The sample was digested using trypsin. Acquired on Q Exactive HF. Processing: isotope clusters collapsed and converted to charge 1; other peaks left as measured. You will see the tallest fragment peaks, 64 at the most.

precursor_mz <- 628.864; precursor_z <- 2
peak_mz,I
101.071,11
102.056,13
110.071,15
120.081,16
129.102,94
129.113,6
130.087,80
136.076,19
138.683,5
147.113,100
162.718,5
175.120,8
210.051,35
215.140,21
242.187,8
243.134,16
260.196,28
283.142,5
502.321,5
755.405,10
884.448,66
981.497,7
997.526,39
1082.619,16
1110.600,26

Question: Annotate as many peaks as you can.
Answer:
y1: 147.113
y2: 260.196
y4: 502.321
b2: 243.134
b6: 755.405
b7: 884.448
b8: 997.526
b9: 1110.600
y1-H2O: 129.102
y1-NH3: 130.087
y2-H2O: 242.187
a2: 215.140
a9: 1082.619
imm. Q: 101.071
imm. E: 102.056
imm. R: 129.113

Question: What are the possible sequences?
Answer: LEQLRDEILK, very strong